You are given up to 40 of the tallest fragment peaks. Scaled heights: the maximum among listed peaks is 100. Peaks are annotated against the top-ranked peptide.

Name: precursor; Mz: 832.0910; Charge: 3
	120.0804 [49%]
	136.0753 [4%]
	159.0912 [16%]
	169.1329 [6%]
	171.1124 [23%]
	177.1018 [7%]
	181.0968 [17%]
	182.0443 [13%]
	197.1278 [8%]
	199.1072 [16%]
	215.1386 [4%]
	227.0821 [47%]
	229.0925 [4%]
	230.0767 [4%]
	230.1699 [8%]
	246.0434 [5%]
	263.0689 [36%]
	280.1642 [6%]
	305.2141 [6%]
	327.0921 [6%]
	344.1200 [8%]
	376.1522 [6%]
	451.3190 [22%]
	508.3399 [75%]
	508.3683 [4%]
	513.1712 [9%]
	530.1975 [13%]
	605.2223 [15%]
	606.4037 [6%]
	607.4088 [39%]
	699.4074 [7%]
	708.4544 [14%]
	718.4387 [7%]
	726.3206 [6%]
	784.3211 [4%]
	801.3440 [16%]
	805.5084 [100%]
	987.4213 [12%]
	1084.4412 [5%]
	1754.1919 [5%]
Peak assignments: 120.0804 -> F immonium | 159.0912 -> W immonium | 169.1329 -> internal-PV-CO | 171.1124 -> internal-PT-CO | 181.0968 -> internal-PT-H2O | 197.1278 -> internal-PV | 199.1072 -> internal-PT | 229.0925 -> internal-NN | 230.0767 -> internal-ND | 263.0689 -> b2 | 305.2141 -> intact tag | 344.1200 -> internal-NND | 376.1522 -> b3 | 451.3190 -> y1 | 508.3399 -> y2 | 530.1975 -> internal-WNND | 605.2223 -> b5 | 607.4088 -> y3 | 708.4544 -> y4 | 726.3206 -> internal-PVWNND | 784.3211 -> b7-NH3 | 801.3440 -> b7 | 805.5084 -> y5 | 987.4213 -> b8 | 1084.4412 -> b9-NH3
Sequence: DM[Oxidation]INDPVWNNDVFLPTVGK[TMTpro], probability 99%
Cleavages seen: 10 of 18
Precursor neutral mass: 2493.251 Da

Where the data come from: Cleaved with trypsin. MS used: Orbitrap Exploris 480. Multiply charged fragments may be listed at their singly charged m/z, since the data were charge-deconvoluted.